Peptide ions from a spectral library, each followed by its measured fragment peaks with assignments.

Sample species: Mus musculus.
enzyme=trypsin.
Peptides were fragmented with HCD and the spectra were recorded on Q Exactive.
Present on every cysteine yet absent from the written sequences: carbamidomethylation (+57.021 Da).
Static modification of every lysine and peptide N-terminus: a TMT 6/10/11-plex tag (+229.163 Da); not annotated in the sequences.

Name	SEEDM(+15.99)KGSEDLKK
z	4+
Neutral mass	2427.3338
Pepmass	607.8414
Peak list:
155.13 <0.052>
156.12 <0.032>
158.12 <0.070>
158.14 <0.035>
159.13 <0.035>
173.15 <0.051>
175.12 <0.055>
176.16 <0.049>
186.08 <0.031>
186.15 <0.043>
188.13 <0.039>
188.16 <0.048>
230.17 <0.573> [whole tag]
273.21 <0.059>
288.20 <0.061>
301.24 <0.088>
317.20 <0.058> [b1]
376.28 <0.156> [y1]
418.25 <0.038> [a2]
423.81 <0.638> [y3(2+)]
446.25 <0.111> [b2]
481.33 <0.078> [y4(2+)]
517.28 <0.031>
531.67 <0.036>
538.80 <0.056>
545.85 <0.034> [y5(2+)]
547.29 <0.039> [a3]
550.01 <0.028>
558.68 <0.031>
559.02 <0.326>
565.81 <0.032>
575.29 <0.076> [b3]
587.59 <0.045>
587.84 <0.035>
591.59 <0.057>
591.84 <0.747> [precursor-CH4SO(4+)]
592.09 <1.000> [precursor-CH4SO(4+) 13C]
597.69 <0.039>
617.87 <0.062> [y7(2+)]
618.33 <0.041>
662.32 <0.070> [a4]
669.70 <0.037>
684.03 <0.045>
688.49 <0.041>
689.49 <0.047>
690.31 <0.377> [b4]
691.50 <0.074>
700.36 <0.031>
712.40 <0.063>
730.40 <0.046>
736.08 <0.080>
736.41 <0.256>
759.46 <0.048>
759.87 <0.140>
759.96 <0.052>
760.46 <0.088>
760.96 <0.096>
816.43 <0.037>
829.43 <0.045>
990.54 <0.029>
1016.54 <0.032>
1018.55 <0.035>
1024.54 <0.036>
1027.56 <0.085>
Match probability: 0.99

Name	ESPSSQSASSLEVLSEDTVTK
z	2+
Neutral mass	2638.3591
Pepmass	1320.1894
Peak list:
173.15 <0.036>
176.16 <0.036>
186.15 <0.037>
188.16 <0.162>
190.23 <0.026>
199.07 <0.030>
201.12 <0.042> [internal-SL]
229.17 <0.039>
230.17 <1.000> [whole tag]
248.18 <0.038>
289.15 <0.031>
331.22 <0.322> [a1]
359.21 <0.509> [b1]
376.28 <0.594> [y1]
382.17 <0.029>
418.25 <0.196> [a2]
428.23 <0.035> [b2-H2O]
433.76 <0.027>
446.25 <0.540> [b2]
477.32 <0.520> [y2]
487.21 <0.035> [internal-PSSQS]
493.24 <0.041>
576.39 <0.192> [y3]
602.33 <0.086> [a4]
630.33 <0.151> [b4]
677.44 <0.550> [y4]
689.37 <0.081> [a5]
699.35 <0.035> [b5-H2O]
717.36 <0.121> [b5]
734.38 <0.045>
792.47 <0.172> [y5]
817.42 <0.051> [a6]
827.41 <0.044> [b6-H2O]
845.42 <0.156> [b6]
857.50 <0.026>
876.94 <0.028>
896.43 <0.027>
904.46 <0.044> [a7]
921.51 <0.041> [y6]
932.45 <0.134> [b7]
1003.49 <0.113> [b8]
1008.54 <0.193> [y7]
1032.12 <0.026>
1090.52 <0.051> [b9]
1121.62 <0.151> [y8]
1159.54 <0.027> [b10-H2O]
1220.69 <0.051> [y9]
1272.63 <0.040> [b11-H2O]
1290.63 <0.029> [b11]
1291.63 <0.033> [b11 13C]
1311.69 <0.030>
1312.18 <0.042>
1349.74 <0.033> [y10]
1397.44 <0.027>
1419.68 <0.131> [b12]
1420.68 <0.146> [b12 13C]
1462.82 <0.044> [y11]
1519.75 <0.041>
1549.84 <0.031> [y12]
1607.26 <0.027>
1637.89 <0.042>
1963.93 <0.036>
1978.44 <0.028>
2568.13 <0.030>
Match probability: 0.99

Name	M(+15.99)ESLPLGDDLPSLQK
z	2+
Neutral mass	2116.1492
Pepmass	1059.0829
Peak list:
110.07 <0.047>
136.08 <0.031>
167.08 <0.047>
173.15 <0.037>
175.16 <0.032>
176.16 <0.074>
183.15 <0.060>
185.09 <0.041>
186.15 <0.042>
188.16 <0.113>
211.14 <0.033>
229.17 <0.034>
230.17 <1.000> [whole tag]
248.18 <0.032>
280.17 <0.040>
285.21 <0.134>
313.21 <0.208>
313.24 <0.035>
330.23 <0.065>
376.28 <0.585> [y1]
377.21 <0.072> [b1]
383.19 <0.067> [internal-PLGD]
388.24 <0.045>
414.25 <0.178>
426.23 <0.037> [internal-PSLQ]
442.25 <0.461> [b2-CH4SO]
452.21 <0.040>
486.32 <0.032> [y2-H2O]
487.31 <0.069> [y2-NH3]
489.36 <0.033>
498.22 <0.104> [internal-PLGDD]
499.27 <0.031>
501.29 <0.215>
504.33 <0.307> [y2]
506.25 <0.109> [b2]
511.27 <0.141>
529.28 <0.844> [b3-CH4SO]
565.29 <0.032> [a3]
575.27 <0.043> [b3-H2O]
593.28 <0.236> [b3]
596.36 <0.063>
612.35 <0.032>
614.37 <0.489>
617.42 <0.161> [y3]
624.36 <0.164>
642.37 <0.596> [b4-CH4SO]
658.33 <0.039>
678.37 <0.082> [a4]
688.35 <0.036> [b4-H2O]
704.45 <0.077> [y4]
706.36 <0.128> [b4]
739.42 <0.056> [b5-CH4SO]
801.50 <0.717> [y5]
852.50 <0.085> [b6-CH4SO]
914.59 <0.400> [y6]
984.06 <0.032>
984.57 <0.058>
1024.55 <0.112> [b8-CH4SO]
1027.08 <0.292> [precursor-CH4SO(2+)]
1029.61 <0.153> [y7]
1139.58 <0.224> [b9-CH4SO]
1201.66 <0.078> [y9]
1252.67 <0.069> [b10-CH4SO]
1411.80 <0.266> [y11]
Match probability: 0.99

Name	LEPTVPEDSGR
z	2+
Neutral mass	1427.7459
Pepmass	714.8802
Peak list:
110.07 <0.022>
112.09 <0.066> [immonium R-NH3]
115.09 <0.053>
116.07 <0.056>
123.12 <0.031>
158.09 <0.175> [y1-NH3]
158.12 <0.027>
172.11 <0.026>
173.15 <0.041>
175.12 <0.306> [y1]
176.16 <0.038>
181.10 <0.040> [internal-PT-H2O]
186.15 <0.044>
188.16 <0.071>
199.11 <0.061> [internal-PT]
215.11 <0.048> [y2-NH3]
227.10 <0.057> [internal-EP]
230.17 <0.948> [whole tag]
232.14 <0.038> [y2]
246.16 <0.027>
280.17 <0.028>
285.18 <0.029>
298.20 <0.080>
301.16 <0.032> [y3-H2O]
302.15 <0.060> [y3-NH3]
315.26 <0.285> [a1]
319.17 <1.000> [y3]
342.13 <0.153> [internal-PED]
343.25 <0.463> [b1]
367.77 <0.028>
376.28 <0.031>
417.17 <0.031> [y4-NH3]
429.16 <0.031> [internal-PEDS]
434.20 <0.148> [y4]
444.30 <0.247> [a2]
472.30 <0.653> [b2]
503.21 <0.030>
569.35 <0.026> [b3]
600.26 <0.057>
626.37 <0.067>
642.40 <0.038> [a4]
643.27 <0.077> [y6-NH3]
652.39 <0.075> [b4-H2O]
660.29 <0.173> [y6]
670.40 <0.220> [b4]
697.44 <0.026>
725.44 <0.035>
741.47 <0.130> [a5]
751.45 <0.036> [b5-H2O]
759.36 <0.026> [y7]
769.47 <0.152> [b5]
860.41 <0.025> [y8]
913.44 <0.029>
939.45 <0.050> [y9-H2O]
957.46 <0.459> [y9]
1068.50 <0.026> [y10-H2O]
1086.50 <0.048> [y10]
1110.59 <0.060> [b8]
1199.59 <0.036>
1254.61 <0.026>
1256.62 <0.022>
1270.63 <0.039>
1271.63 <0.101>
1273.64 <0.110>
Match probability: 0.99

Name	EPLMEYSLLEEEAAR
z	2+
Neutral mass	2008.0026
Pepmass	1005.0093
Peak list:
110.07 <0.090>
112.09 <0.026> [immonium R-NH3]
116.07 <0.036>
120.08 <0.096>
136.08 <0.133> [immonium Y]
158.09 <0.060> [y1-NH3]
173.15 <0.052>
175.12 <0.161> [y1]
175.16 <0.032>
176.16 <0.076>
183.15 <0.090>
186.15 <0.069>
188.16 <0.121>
199.11 <0.041>
201.12 <0.030>
211.14 <0.088>
213.09 <0.029>
227.10 <0.096>
229.13 <0.028> [y2-NH3]
230.17 <1.000> [whole tag]
241.08 <0.038>
248.18 <0.028>
284.12 <0.026>
287.19 <0.037>
305.68 <0.032>
317.19 <0.059> [y3]
331.22 <0.403> [a1]
345.20 <0.031>
346.23 <0.032>
351.19 <0.029>
359.21 <0.418> [b1]
363.19 <0.102>
374.23 <0.046>
376.28 <0.289>
445.30 <0.052>
446.24 <0.047> [y4]
456.27 <0.057> [b2]
473.29 <0.090>
507.32 <0.086>
541.36 <0.037> [a3]
559.33 <0.041>
569.35 <0.089> [b3]
575.28 <0.074> [y5]
578.35 <0.061>
595.31 <0.094>
610.35 <0.044>
674.36 <0.064>
679.40 <0.063>
700.39 <0.051> [b4]
701.38 <0.037>
725.38 <0.204>
829.44 <0.069> [b5]
842.46 <0.039>
844.45 <0.033>
872.45 <0.064>
877.48 <0.033>
878.48 <0.038>
989.52 <0.040>
1017.52 <0.034> [y9]
1079.53 <0.027> [b7]
1180.59 <0.032> [y10]
1440.66 <0.026> [y12]
1650.80 <0.067> [y14]
1651.81 <0.093> [y14 13C]
Match probability: 0.99